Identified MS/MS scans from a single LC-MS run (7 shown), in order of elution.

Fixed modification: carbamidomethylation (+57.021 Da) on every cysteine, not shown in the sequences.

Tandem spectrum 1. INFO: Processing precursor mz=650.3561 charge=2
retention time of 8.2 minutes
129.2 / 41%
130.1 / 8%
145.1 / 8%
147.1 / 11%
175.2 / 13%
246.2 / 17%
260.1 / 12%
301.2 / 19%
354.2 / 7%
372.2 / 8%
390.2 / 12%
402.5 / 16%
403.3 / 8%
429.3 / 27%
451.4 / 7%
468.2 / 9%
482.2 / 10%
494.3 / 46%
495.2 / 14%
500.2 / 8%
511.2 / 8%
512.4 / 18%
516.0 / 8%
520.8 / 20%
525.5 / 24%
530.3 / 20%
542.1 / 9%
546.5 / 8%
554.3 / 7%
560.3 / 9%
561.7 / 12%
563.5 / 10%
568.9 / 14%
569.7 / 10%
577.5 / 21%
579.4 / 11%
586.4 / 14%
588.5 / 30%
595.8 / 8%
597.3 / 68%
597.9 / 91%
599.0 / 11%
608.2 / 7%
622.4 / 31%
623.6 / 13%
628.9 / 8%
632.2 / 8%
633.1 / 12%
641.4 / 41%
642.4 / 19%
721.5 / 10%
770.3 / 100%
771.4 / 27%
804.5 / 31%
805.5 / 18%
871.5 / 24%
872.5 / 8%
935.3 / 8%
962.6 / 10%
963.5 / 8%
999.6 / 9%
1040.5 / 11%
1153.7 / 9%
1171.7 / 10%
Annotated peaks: 147.1 [y1 +K], 260.1 [y2 +L], 770.3 [y9], 871.5 [y10 +T], 999.6 [y11 +K], 500.2 [y11(2+)], 1171.7 [y13 +GD], 586.4 [y13(2+)], 301.2 [b3 +KGD], 429.3 [b4 +K], 530.3 [b5 +T], 1040.5 [b12], 1153.7 [b13 +L], 129.2 [y1-H2O], 512.4 [b5-H2O], 577.5 [b13(2+) or y13-H2O(2+)], 641.4 [prec-H2O(2+)], 771.4 [y9 iso1], 872.5 [y10 iso1]
Proposed peptide: KGDKTPGGGGANLK
How sure: probable, 90%
PTMs: none | Monoisotopic mass: 1298.6943 Da | Order not fixed by the main ion series: G2-D3, P6-N12

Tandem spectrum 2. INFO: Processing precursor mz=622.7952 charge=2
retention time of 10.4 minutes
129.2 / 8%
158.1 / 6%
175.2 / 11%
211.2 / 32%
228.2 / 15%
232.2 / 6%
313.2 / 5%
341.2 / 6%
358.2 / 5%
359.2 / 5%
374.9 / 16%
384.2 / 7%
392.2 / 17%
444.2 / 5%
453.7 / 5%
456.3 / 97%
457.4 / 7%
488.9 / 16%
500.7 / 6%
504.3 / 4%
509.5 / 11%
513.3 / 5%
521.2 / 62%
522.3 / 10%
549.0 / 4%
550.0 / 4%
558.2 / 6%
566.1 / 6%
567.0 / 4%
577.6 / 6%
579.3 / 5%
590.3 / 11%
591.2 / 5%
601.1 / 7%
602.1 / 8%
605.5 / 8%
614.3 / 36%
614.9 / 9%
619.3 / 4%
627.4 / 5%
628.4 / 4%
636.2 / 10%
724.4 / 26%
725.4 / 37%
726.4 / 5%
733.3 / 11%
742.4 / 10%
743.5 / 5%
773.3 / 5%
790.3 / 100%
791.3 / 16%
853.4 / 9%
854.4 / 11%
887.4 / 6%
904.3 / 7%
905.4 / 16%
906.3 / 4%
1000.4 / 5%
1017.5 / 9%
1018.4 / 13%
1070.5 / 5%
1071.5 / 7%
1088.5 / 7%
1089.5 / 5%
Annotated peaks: 175.2 [y1 +R], 232.2 [y2 +G], 392.2 [y3 +C], 521.2 [y4 +E], 636.2 [y5 +D], 733.3 [y6 +P], 790.3 [y7 +G], 904.3 [y8 +N], 1017.5 [y9 +I], 509.5 [y9(2+)], 228.2 [b2 +AR], 341.2 [b3 +I], 724.4 [b7], 853.4 [b8 +E], 1070.5 [b10 +CG], 158.1 [y1-NH3], 504.3 [y4-NH3], 619.3 [y5-NH3], 773.3 [y7-NH3], 1000.4 [y9-NH3], 211.2 [b2-NH3], 313.2 [a3], 614.3 [prec-H2O(2+)], 522.3 [y4 iso1], 791.3 [y7 iso1]
Proposed peptide: ARINGPDECGR
How sure: secure, 99%
PTMs: only the fixed ones | Monoisotopic mass: 1243.5728 Da | Order not fixed by the main ion series: A1-R2

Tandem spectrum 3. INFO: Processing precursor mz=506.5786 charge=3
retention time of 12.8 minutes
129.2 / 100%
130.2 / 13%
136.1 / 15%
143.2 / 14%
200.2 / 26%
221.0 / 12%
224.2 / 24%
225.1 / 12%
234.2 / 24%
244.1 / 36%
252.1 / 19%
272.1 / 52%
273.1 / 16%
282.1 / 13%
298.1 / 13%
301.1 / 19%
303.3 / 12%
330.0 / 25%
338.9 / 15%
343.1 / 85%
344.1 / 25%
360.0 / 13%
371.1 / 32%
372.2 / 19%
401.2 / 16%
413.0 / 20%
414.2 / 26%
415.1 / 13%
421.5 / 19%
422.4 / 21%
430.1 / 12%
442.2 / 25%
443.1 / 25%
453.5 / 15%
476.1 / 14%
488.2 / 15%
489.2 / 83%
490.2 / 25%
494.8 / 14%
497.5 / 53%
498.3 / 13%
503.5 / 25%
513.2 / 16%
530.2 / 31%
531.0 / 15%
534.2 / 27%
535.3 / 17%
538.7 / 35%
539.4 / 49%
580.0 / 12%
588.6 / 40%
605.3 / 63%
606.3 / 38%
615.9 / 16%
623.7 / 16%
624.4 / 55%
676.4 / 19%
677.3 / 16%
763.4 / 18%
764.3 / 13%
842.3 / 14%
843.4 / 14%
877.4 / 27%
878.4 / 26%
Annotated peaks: 234.2 [y2 +SK], 371.1 [y3 +H], 534.2 [y4 +Y], 605.3 [y5 +A], 303.3 [y5(2+)], 676.4 [y6 +A], 338.9 [y6(2+)], 763.4 [y7 +S], 877.4 [y8 +N], 503.5 [y9(2+) +K], 538.7 [y10(2+) +A], 588.6 [y11(2+) +V], 272.1 [b2 +[Gln->pyro-Glu]-QC], 343.1 [b3 +A], 442.2 [b4 +V], 513.2 [b5 +A], 842.3 [b8 +KNS], 129.2 [y1-H2O], 244.1 [a2], 414.2 [a4], 136.1 [immonium Y]
Proposed peptide: [Gln->pyro-Glu]-QCAVAKNSAAYHSK
How sure: secure, 99%
PTMs: cyclisation to pyroglutamate on the N-terminus | Monoisotopic mass: 1516.7093 Da | Order not fixed by the main ion series: Q1-C2, S13-K14

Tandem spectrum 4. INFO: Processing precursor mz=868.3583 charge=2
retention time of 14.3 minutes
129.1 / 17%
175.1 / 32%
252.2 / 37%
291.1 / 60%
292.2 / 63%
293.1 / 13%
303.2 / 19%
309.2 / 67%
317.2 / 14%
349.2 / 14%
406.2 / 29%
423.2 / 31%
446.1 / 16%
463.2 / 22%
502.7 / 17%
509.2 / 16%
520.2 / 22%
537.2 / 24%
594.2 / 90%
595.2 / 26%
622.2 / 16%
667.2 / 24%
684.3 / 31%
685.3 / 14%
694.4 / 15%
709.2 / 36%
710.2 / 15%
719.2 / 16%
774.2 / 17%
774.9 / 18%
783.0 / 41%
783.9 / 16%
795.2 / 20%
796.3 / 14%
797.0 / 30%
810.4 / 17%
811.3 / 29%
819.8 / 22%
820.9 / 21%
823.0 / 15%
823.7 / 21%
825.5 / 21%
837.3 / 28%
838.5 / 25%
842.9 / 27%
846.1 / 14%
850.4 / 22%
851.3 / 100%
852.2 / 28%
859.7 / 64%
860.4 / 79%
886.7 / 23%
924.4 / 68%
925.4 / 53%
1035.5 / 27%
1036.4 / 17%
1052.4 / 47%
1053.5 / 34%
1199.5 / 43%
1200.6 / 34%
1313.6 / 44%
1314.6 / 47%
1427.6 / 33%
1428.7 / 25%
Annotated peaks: 175.1 [y1 +R], 303.2 [y2 +Q], 463.2 [y3 +C], 594.2 [y4 +M], 709.2 [y5 +D], 837.3 [y6 +Q], 924.4 [y7 +S], 1052.4 [y8 +Q], 1199.5 [y9 +F], 1313.6 [y10 +N], 1427.6 [y11 +N], 783.0 [y12(2+) +H], 309.2 [b3 +GNH], 423.2 [b4 +N], 537.2 [b5 +N], 684.3 [b6 +F], 446.1 [y3-NH3], 1035.5 [y8-NH3], 291.1 [b3-H2O], 292.2 [b3-NH3], 406.2 [b4-NH3], 520.2 [b5-NH3], 667.2 [b6-NH3], 509.2 [a5], 859.7 [prec-H2O(2+)], 595.2 [y4 iso1], 685.3 [b6 iso1], 710.2 [y5 iso1], 1036.4 [y8-NH3 iso1], 1053.5 [y8 iso1], 1200.6 [y9 iso1], 1428.7 [y11 iso1]
Proposed peptide: GNHNNFQSQDMCQR
How sure: secure, 99%
PTMs: only the fixed ones | Monoisotopic mass: 1734.6951 Da | Order not fixed by the main ion series: G1-N2

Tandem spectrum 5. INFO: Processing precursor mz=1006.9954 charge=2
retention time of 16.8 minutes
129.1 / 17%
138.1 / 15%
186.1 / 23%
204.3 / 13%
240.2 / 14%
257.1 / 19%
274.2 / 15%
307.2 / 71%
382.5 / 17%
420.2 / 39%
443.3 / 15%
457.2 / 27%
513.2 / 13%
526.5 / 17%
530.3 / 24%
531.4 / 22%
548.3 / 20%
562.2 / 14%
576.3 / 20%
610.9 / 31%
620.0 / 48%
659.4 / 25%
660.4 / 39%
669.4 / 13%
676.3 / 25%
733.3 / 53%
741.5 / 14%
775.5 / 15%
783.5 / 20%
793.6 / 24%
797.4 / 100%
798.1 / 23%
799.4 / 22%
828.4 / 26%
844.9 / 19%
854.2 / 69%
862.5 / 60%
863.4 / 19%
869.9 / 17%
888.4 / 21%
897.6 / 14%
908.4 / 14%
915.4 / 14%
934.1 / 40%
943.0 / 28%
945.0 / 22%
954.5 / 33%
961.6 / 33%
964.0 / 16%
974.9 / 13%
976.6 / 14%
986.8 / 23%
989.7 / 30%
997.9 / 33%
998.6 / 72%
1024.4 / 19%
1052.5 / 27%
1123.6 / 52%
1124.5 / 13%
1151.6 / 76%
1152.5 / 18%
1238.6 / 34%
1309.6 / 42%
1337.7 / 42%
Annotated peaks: 307.2 [y2 +CK], 420.2 [y3 +L], 548.3 [y4 +Q], 676.3 [y5 +Q], 775.5 [y6 +V], 862.5 [y7 +S], 961.6 [y8 +V], 457.2 [b4], 828.4 [b8], 915.4 [b9 +S], 1052.5 [b10 +H], 1151.6 [b11 +V], 576.3 [b11(2+)], 1238.6 [b12 +S], 620.0 [b12(2+)], 1337.7 [b13 +V], 669.4 [b13(2+)], 797.4 [b15(2+) +QQ], 854.2 [b16(2+) +L], 934.1 [b17(2+) +C], 129.1 [y1-H2O], 530.3 [y4-H2O], 659.4 [y5-NH3], 997.9 [prec-H2O(2+)], 863.4 [y7 iso1], 1152.5 [b11 iso1]
Proposed peptide: AQTRGPGCSHVSVQQLCK
How sure: secure, 99%
PTMs: only the fixed ones | Monoisotopic mass: 2011.9680 Da | Order not fixed by the main ion series: A1-R4, G5-C8

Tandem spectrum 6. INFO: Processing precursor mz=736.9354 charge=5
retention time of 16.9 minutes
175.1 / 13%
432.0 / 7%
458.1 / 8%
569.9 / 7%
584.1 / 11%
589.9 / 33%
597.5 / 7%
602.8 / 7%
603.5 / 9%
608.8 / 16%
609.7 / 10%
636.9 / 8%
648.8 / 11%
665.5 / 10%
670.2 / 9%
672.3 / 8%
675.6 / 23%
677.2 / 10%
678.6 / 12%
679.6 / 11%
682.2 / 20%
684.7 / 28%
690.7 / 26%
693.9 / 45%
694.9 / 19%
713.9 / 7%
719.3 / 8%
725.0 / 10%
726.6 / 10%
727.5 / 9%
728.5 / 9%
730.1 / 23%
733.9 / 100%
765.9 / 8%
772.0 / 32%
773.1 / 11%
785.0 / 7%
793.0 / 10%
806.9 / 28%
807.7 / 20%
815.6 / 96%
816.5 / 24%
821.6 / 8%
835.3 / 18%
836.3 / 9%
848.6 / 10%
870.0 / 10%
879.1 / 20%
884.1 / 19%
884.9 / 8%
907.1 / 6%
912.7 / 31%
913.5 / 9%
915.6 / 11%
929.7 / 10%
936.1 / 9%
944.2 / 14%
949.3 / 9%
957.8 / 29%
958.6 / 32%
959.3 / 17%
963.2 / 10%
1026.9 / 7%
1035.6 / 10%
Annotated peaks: 175.1 [y1 +R], 603.5 [y4 +YHQ], 772.0 [y11(2+)], 815.6 [y12(2+) +S], 884.1 [y13(2+) +H], 912.7 [y14(2+) +G], 963.2 [y15(2+) +T], 765.9 [y19(3+)], 785.0 [y20(3+) +G], 432.0 [b6(2+)], 608.8 [b10(2+)], 693.9 [b12(2+) +LG], 806.9 [b14(2+) +PE], 835.3 [b15(2+) +G], 879.1 [b16(2+) +S], 929.7 [b17(2+) +T], 957.8 [b18(2+) +G], 713.9 [b20(3+) +HS], 870.0 [b16-H2O(2+)], 665.5 [b11(2+) or y16-H2O(3+)], 690.7 [y17(3+) or y10(2+)]
Proposed peptide: CDNCRRPGAELGPEGSTGHSYNQYSQRYHQR
How sure: secure, 99%
PTMs: only the fixed ones | Monoisotopic mass: 3679.6142 Da | Order not fixed by the main ion series: C1-R6, P7-E10, P13-E14, Y21-R27, Y28-Q30

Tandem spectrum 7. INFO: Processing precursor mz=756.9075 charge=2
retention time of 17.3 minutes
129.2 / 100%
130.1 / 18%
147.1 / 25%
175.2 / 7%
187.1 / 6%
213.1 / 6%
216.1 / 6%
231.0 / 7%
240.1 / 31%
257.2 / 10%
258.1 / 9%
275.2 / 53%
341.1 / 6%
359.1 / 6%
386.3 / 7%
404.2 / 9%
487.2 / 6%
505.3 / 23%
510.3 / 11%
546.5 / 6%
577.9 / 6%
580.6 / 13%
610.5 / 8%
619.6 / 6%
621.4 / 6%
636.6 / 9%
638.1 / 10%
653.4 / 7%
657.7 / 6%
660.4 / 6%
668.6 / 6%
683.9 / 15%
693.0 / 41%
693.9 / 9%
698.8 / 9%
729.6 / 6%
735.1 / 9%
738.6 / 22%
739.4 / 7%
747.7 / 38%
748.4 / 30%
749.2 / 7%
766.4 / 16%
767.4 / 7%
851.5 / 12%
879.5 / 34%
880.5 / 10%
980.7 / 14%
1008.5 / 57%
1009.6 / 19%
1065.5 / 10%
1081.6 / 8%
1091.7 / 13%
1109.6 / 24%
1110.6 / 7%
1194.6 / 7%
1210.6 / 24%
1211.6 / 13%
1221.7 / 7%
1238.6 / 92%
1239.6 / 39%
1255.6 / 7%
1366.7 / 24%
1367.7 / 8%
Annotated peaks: 147.1 [y1 +K], 275.2 [y2 +K], 404.2 [y3 +E], 505.3 [y4 +T], 580.6 [y9(2+)], 510.3 [b4], 766.4 [b6 +QQ], 879.5 [b7 +L], 1008.5 [b8 +E], 1109.6 [b9 +T], 1238.6 [b10 +E], 1366.7 [b11 +K], 683.9 [b11(2+)], 129.2 [y1-H2O], 257.2 [y2-H2O], 386.3 [y3-H2O], 729.6 [y6-H2O], 621.4 [b5-NH3], 1221.7 [b10-NH3], 1210.6 [a10], 747.7 [prec-H2O(2+)], 767.4 [b6 iso1], 880.5 [b7 iso1], 1009.6 [b8 iso1], 1110.6 [b9 iso1], 1239.6 [b10 iso1], 1367.7 [b11 iso1]
Proposed peptide: [Gln->pyro-Glu]-QLERQQLETEKK
How sure: secure, 99%
PTMs: cyclisation to pyroglutamate on the N-terminus | Monoisotopic mass: 1511.7944 Da | Order not fixed by the main ion series: Q1-E3

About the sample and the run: Sample: Sus scrofa domesticus. Extracellular vesicles isolated by differential ultracentrifugation and 0.22 µm filtration; lysed in 8 M urea, trypsin digested; nano-LC C18 75 min gradient on UltiMate 3000 coupled to Orbitrap Fusion Lumos, positive mode, data-dependent acquisition. Sample conditions: strain: Duroc; material: seminal plasma extracellular vesicles; method: nano-LC C18, Orbitrap Fusion Lumos, positive mode, data-dependent acquisition. Proteins were digested with trypsin. Fragmentation mode: HCD. The fragment scans are low resolution (about ±0.5 m/z).